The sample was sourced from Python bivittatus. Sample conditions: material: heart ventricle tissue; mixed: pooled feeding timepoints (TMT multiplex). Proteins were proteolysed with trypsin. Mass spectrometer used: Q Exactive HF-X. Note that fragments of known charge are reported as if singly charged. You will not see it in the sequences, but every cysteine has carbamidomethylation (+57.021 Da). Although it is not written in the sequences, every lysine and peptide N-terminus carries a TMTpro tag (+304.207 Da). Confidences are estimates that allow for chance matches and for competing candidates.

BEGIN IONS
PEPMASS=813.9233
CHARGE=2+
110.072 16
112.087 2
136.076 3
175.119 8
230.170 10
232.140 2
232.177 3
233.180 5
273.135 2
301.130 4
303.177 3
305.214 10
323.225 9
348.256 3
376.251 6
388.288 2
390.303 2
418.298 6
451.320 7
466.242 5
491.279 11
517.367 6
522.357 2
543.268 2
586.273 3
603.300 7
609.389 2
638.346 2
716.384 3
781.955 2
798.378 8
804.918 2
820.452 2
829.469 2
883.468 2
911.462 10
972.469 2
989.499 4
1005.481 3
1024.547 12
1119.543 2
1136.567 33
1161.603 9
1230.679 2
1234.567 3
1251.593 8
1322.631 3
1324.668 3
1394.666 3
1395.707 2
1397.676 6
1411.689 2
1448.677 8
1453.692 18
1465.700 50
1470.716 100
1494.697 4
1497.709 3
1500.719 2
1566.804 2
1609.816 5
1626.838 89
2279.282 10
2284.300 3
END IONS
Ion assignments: 175.119 y1 +R | 232.140 y2 +G | 303.177 y3 +A | 466.242 y4 +Y | 603.300 y5 +H | 716.384 y6 +I | 829.469 y7 +I | 989.499 y8 +C | 1136.567 y9 +F | 1251.593 y10 +D | 376.251 b1 +A | 491.279 b2 +D | 638.346 b3 +F | 798.378 b4 +C | 911.462 b5 +I | 1024.547 b6 +I | 1161.603 b7 +H | 1324.668 b8 +Y | 1395.707 b9 +A | 586.273 y5-NH3 | 972.469 y8-NH3 | 1119.543 y9-NH3 | 1234.567 y10-NH3 | 348.256 a1 | 883.468 a5 | 804.918 precursor-H2O++ | 1626.838 precursor | 110.072 imm. H | 112.087 imm. R-NH3 | 136.076 imm. Y | 305.214 whole tag
Best candidate: ADFCIIHYAGR, probability 0.99
Modifications: only the fixed ones | Monoisotopic mass: 1625.8309 Da | Precursor error: +0.7 ppm | Intensity explained: 48% | Bond coverage: 10 of 10 | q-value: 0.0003